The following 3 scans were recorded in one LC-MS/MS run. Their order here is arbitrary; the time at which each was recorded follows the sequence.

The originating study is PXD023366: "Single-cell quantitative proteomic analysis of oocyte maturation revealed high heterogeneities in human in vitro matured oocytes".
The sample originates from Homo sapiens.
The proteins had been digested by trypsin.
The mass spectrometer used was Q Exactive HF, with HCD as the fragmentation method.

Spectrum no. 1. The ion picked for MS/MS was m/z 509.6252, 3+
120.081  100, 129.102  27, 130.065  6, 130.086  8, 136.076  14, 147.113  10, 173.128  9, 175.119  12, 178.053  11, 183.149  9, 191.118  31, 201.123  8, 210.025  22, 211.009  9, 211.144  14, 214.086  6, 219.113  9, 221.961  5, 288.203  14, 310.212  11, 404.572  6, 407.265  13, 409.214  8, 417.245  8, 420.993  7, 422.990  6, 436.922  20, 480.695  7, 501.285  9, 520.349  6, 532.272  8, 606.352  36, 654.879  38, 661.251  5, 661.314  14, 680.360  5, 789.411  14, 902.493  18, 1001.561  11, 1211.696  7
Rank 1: FAPPLVIKEDELR, 0.99
Peak labels: 120.081 is immonium F, 175.119 is y1+, 183.149 is int(PL-CO), 191.118 is a2+, 211.144 is int(PL), 219.113 is b2+, 288.203 is y2+, 310.212 is int(PLV), 404.572 is y10+++, 407.265 is int(PPLV), 417.245 is y3+, 436.922 is y11+++, 501.285 is y8++, 520.349 is int(PPLVI), 532.272 is y4+, 606.352 is y10++, 654.879 is y11++, 661.314 is y5+, 789.411 is y6+, 902.493 is y7+, 1001.561 is y8+, 1211.696 is y10+
Retention time: 42.1 min

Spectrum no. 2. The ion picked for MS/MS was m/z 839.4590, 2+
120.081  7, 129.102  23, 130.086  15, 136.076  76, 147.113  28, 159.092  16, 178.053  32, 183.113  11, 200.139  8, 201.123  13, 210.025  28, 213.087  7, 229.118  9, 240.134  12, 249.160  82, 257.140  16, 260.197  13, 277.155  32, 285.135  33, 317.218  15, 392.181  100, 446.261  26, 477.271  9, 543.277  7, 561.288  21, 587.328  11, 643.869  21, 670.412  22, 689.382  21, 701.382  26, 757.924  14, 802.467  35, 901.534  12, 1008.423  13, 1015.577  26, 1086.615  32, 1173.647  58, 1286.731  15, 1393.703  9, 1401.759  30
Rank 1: YLDLSANVLKDEGLK, 0.99
Peak labels: 129.102 is y1-H2O+, 130.086 is y1-NH3+, 136.076 is immonium Y, 147.113 is y1+, 183.113 is int(LS-H2O), 201.123 is int(LS), 229.118 is int(LD), 249.160 is a2+, 260.197 is y2+, 277.155 is b2+, 317.218 is y3+, 392.181 is b3+, 446.261 is y4+, 543.277 is y5-H2O+, 561.288 is y5+, 587.328 is y11++, 643.869 is y12++, 689.382 is y6+, 701.382 is y13++, 757.924 is y14++, 802.467 is y7+, 901.534 is y8+, 1015.577 is y9+, 1086.615 is y10+, 1173.647 is y11+, 1286.731 is y12+, 1401.759 is y13+
Retention time: 48.0 min

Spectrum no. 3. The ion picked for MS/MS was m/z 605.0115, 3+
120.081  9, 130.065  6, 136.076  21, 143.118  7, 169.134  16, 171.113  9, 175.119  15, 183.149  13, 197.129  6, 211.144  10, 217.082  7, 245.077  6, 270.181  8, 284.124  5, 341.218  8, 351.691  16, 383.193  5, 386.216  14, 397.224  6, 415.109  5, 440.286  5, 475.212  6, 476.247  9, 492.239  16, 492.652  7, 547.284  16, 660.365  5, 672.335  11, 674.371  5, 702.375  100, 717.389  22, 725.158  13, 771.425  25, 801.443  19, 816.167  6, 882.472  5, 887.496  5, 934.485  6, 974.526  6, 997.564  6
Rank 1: GLVAVITGGASGLGLATAER, 0.99
Peak labels: 143.118 is a2+, 171.113 is b2+, 175.119 is y1+, 270.181 is b3+, 341.218 is b4+, 440.286 is b5+, 476.247 is y4+, 547.284 is y5+, 660.365 is y6+, 717.389 is y7+, 887.496 is y9+, 974.526 is y10+
Apparently also in the isolation window: LAQDPFPLYPGEVLEK (3+, m/z 605.99): 672.335 is b6+, 674.371 is y6+, 771.425 is y7+, 882.472 is b8+, 934.485 is y8+
Retention time: 67.6 min